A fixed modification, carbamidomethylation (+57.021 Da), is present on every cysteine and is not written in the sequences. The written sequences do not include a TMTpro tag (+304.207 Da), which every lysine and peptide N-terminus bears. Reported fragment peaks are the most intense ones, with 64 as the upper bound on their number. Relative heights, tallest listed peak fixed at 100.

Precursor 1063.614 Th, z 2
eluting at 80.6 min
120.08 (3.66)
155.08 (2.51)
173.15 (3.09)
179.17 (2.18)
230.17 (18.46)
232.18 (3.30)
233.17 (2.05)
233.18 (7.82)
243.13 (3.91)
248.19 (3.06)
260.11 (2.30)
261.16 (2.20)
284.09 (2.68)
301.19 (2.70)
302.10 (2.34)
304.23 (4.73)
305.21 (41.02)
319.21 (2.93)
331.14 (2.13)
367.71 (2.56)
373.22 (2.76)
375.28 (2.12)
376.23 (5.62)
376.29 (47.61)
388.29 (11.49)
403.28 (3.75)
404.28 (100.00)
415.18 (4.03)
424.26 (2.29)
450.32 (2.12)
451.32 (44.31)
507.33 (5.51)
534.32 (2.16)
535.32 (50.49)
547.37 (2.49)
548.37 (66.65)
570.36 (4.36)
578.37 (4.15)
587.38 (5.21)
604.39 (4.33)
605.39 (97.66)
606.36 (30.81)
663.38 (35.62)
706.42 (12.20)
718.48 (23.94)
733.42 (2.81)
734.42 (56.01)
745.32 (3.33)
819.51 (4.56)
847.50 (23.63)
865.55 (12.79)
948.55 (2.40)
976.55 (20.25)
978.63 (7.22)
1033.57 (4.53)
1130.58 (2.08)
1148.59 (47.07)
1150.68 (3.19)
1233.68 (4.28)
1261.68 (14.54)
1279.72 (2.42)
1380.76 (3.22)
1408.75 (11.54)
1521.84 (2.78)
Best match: VMAGALEGDLFIGPK - likely, 65% or VMAGALEGDIFIGPK - unlikely, 35%
The I/L forms fit the peaks equally well.
Neutral mass: 2125.213 Da
What each peak is, assuming the first:
120.08 (3.66) = immonium F
155.08 (2.51) = internal GP
173.15 (3.09) = none
179.17 (2.18) = none
230.17 (18.46) = none
232.18 (3.30) = none
233.17 (2.05) = internal LF-CO
233.18 (7.82) = none
243.13 (3.91) = internal LE
248.19 (3.06) = none
260.11 (2.30) = internal MAG
261.16 (2.20) = internal LF
284.09 (2.68) = internal EGD-H2O
301.19 (2.70) = none
302.10 (2.34) = internal EGD
304.23 (4.73) = none
305.21 (41.02) = tag ion
319.21 (2.93) = none
331.14 (2.13) = internal MAGA
367.71 (2.56) = none
373.22 (2.76) = none
375.28 (2.12) = none
376.23 (5.62) = none
376.29 (47.61) = a1
388.29 (11.49) = none
403.28 (3.75) = none
404.28 (100.00) = b1
415.18 (4.03) = internal LEGD
424.26 (2.29) = none
450.32 (2.12) = none
451.32 (44.31) = y1
507.33 (5.51) = a2
534.32 (2.16) = none
535.32 (50.49) = b2
547.37 (2.49) = none
548.37 (66.65) = y2
570.36 (4.36) = none
578.37 (4.15) = a3
587.38 (5.21) = y3-H2O
604.39 (4.33) = none
605.39 (97.66) = y3
606.36 (30.81) = b3
663.38 (35.62) = b4
706.42 (12.20) = a5
718.48 (23.94) = y4
733.42 (2.81) = none
734.42 (56.01) = b5
745.32 (3.33) = none
819.51 (4.56) = a6
847.50 (23.63) = b6
865.55 (12.79) = y5
948.55 (2.40) = a7
976.55 (20.25) = b7
978.63 (7.22) = y6
1033.57 (4.53) = b8
1130.58 (2.08) = b9-H2O
1148.59 (47.07) = b9
1150.68 (3.19) = y8
1233.68 (4.28) = a10
1261.68 (14.54) = b10
1279.72 (2.42) = y9
1380.76 (3.22) = a11
1408.75 (11.54) = b11
1521.84 (2.78) = b12

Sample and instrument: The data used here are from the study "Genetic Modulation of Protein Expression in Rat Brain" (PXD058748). The sample was taken from Rattus norvegicus. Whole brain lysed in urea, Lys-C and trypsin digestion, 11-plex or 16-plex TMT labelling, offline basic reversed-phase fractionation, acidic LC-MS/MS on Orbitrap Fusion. Recorded for this sample: material: whole brain. The digestion used trypsin. Acquisition details: instrument Orbitrap Fusion, fragmentation HCD.